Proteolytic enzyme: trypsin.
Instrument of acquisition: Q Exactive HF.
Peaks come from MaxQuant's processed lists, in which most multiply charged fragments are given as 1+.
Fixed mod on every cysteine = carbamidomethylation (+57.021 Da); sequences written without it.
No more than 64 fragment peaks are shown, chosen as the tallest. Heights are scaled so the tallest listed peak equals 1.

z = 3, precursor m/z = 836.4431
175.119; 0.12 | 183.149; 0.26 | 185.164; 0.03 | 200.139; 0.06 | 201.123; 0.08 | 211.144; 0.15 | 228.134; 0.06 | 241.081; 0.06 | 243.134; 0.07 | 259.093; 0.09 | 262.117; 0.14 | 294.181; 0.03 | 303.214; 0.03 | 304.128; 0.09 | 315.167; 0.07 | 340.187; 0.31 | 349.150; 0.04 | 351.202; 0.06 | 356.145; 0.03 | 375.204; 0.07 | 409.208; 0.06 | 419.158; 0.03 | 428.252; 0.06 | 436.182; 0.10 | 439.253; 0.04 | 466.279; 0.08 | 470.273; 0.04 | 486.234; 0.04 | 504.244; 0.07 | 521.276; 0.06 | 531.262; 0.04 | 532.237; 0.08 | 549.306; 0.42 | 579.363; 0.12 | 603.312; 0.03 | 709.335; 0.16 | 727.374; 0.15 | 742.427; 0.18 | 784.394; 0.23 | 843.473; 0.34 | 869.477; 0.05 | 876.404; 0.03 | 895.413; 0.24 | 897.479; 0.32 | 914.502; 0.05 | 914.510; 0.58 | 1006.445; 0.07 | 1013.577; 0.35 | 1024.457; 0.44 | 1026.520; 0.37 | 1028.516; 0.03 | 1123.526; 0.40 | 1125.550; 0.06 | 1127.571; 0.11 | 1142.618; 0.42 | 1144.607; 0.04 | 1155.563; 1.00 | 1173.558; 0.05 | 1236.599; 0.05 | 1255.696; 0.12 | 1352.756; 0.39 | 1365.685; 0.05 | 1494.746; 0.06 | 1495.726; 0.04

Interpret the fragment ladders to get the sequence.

Neutral precursor mass: 2506.307 Da, from m/z 836.4431 at charge 3+.

y-ion series, C-terminus onward, starting at 19.018 (water plus a proton):
y1 175.119: +156.101 = R
y2 303.214: +128.095 = K
y3 466.279: +163.065 = Y
y4 579.363: +113.084 = L/I
y5 742.427: +163.064 = Y
y6 843.473: +101.046 = T
y7 914.510: +71.037 = A
y8 1013.577: +99.067 = V
y9 1142.618: +129.041 = E
y10 1255.696: +113.078 = L/I
y11 1352.756: +97.060 = P
Subtracting the last y ion from MH+: 1154.56 = an unresolved gap

b series, reading in from the N-terminus, initial value a proton (1.007):
b ion 470.273: +469.266 = an unresolved gap
b ion 727.374: +257.101 = possibly A + W, or C(+57.02) + P, or E + Q
b ion 784.394: +57.020 = G
b ion 897.479: +113.085 = L/I
b ion 1026.520: +129.041 = E
b ion 1155.563: +129.043 = E
b ion 1494.746: +339.183 = an unresolved gap

These steps get as far as [469.266 Da][257.101 Da]GLEEPLEVATYLYKR, leaving the gaps open. L = Leu or Ile.

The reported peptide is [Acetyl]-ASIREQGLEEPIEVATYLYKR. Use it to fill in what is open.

[Acetyl]-ASIR weighs 469.265, for the gap of 469.266.
EQ weighs 257.101, for the gap of 257.101.
The peptide's calculated mass is 2506.307 Da.

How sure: almost certain
Explained peaks:
175.119,y1
183.149,internal PI-CO
201.123,internal SI
211.144,internal PI
241.081,internal EE-H2O
243.134,internal LE
259.093,internal EE
303.214,y2
340.187,internal EPI
356.145,internal EEP
439.253,internal PIEV
466.279,y3
470.273,b4
579.363,y4
727.374,b6
742.427,y5
784.394,b7
843.473,y6
897.479,b8
914.510,y7
1013.577,y8
1026.520,b9
1127.571,a10
1142.618,y9
1155.563,b10
1255.696,y10
1352.756,y11
1494.746,b13